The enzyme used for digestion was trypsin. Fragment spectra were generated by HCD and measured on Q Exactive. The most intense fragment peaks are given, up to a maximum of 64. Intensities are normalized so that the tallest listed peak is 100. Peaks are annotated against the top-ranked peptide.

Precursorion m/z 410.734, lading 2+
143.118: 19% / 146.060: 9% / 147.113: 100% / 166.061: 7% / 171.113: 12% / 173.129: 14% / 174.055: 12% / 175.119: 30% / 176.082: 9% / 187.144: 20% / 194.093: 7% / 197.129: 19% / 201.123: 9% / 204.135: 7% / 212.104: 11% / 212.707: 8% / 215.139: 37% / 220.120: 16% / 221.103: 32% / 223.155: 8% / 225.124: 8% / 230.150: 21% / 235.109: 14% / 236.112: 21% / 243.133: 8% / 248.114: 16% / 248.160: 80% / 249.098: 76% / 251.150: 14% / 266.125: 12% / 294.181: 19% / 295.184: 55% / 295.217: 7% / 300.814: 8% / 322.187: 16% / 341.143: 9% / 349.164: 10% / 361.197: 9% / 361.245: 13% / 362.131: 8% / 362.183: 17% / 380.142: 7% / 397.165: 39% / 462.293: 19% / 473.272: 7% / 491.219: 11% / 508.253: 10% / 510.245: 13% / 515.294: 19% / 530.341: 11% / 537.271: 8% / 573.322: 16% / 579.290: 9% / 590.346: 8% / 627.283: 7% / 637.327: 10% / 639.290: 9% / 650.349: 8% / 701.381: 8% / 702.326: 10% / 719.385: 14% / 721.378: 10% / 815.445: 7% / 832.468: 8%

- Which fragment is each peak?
  a2 at 143.118, y1 at 147.113, b2 at 171.113, y2 at 204.135, y7++ at 361.197, y5-CH4SO at 473.272, y5 at 537.271, y6 at 650.349

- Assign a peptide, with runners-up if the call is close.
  {"VAIM[+15.9949]VSGK": "98%"}
Likely interfering peptide: MQHLEQTLTK (3+), giving y2 at 248.160, y3 at 361.245, b3 at 397.165, y4 at 462.293, y5 at 590.346, b5 at 639.290